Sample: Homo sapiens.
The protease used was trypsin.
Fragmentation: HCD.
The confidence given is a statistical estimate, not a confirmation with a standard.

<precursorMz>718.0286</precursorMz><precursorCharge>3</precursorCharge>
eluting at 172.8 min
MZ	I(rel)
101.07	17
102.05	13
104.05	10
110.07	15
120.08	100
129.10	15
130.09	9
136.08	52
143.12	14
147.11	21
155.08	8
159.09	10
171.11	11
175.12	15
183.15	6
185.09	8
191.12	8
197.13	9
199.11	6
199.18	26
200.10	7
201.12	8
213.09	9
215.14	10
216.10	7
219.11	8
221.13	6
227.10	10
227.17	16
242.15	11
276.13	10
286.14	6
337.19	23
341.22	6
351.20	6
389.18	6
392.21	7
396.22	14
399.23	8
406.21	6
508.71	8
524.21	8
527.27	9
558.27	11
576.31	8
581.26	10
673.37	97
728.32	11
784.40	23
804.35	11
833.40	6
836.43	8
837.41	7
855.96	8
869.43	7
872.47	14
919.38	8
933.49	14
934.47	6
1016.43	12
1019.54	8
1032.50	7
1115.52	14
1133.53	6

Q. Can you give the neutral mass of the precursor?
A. Subtract 1.00728 from the m/z and multiply the result by 3: 2151.064 Da.

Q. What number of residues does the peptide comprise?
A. 19 residues in total.

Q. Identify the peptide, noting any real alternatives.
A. LLDGIQDNYTFAQPGIQMK, probability 99%

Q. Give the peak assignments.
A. imm. Q = 101.07, imm. M = 104.05, imm. F = 120.08, y1-18 = 129.10, y1-17 = 130.09, imm. Y = 136.08, GI-28 internal = 143.12, y1 = 147.11, PG internal = 155.08, GI internal = 171.11, FA-28 internal = 191.12, a2 = 199.18, AQ internal = 200.10, FA internal = 219.11, b2 = 227.17, IQ internal = 242.15, LDG internal = 286.14, y6(2+) = 337.19, y3-17 = 389.18, QPGI internal = 396.22, b4 = 399.23, y3 = 406.21, y5 = 576.31, y6 = 673.37, y7-17 = 784.40, b8 = 869.43, y8 = 872.47, y9 = 1019.54, b9 = 1032.50, b10-18 = 1115.52, b10 = 1133.53

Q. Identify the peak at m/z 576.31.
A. The peak at m/z 576.31 is y5: the last 5 residues (GIQMK), charge 1+.